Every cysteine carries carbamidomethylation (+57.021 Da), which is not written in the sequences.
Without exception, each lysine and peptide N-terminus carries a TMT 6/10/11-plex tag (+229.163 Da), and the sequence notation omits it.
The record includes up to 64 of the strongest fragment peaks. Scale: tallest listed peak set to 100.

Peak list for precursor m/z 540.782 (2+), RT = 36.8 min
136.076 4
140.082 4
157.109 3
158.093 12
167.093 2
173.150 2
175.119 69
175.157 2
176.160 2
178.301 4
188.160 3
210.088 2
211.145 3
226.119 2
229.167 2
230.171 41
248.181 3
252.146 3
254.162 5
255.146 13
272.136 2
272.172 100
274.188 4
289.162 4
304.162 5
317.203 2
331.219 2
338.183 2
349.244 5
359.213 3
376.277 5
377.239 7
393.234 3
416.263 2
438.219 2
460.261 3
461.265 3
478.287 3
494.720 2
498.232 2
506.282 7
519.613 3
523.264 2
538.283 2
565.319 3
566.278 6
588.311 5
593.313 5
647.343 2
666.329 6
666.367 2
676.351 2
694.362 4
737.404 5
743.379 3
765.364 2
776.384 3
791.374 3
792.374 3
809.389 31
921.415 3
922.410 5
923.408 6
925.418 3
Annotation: y1 +R = 175.119 | y2 +P = 272.172 | b1 +F = 377.239 | b2 +E = 506.282 | b3 +S = 593.313 | b4 +T = 694.362 | b5 +D = 809.389 | y1-H2O = 157.109 | y1-NH3 = 158.093 | y2-H2O = 254.162 | y2-NH3 = 255.146 | b4-H2O = 676.351 | b5-H2O = 791.374 | a1 = 349.244 | a2 = 478.287 | a3 = 565.319 | a4 = 666.367 | tag ion = 230.171
Proposed peptides:
  FESTDPR, 0.95
Modifications: only the fixed ones
Elemental formula: C44[13C]4H74N11[15N]O16
Calculated mass: 1079.5450 Da
Intensity explained: 69%
Cleavages seen: 6 of 6
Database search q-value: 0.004
Protein match: Nuclear pore complex protein Nup93 (Nup93, Q8BJ71)
Protein positions: 539-545
Organism: Mus musculus

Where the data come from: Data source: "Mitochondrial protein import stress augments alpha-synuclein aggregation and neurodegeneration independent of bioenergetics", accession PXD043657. The sample derives from Mus musculus. Conditions of this sample: material: spinal cord, Triton X-100 insoluble fraction; extract: 0.5% Triton X-100 insoluble fraction. Peptides were produced with trypsin as the protease. Tandem mass spectra were obtained on Orbitrap Fusion Lumos.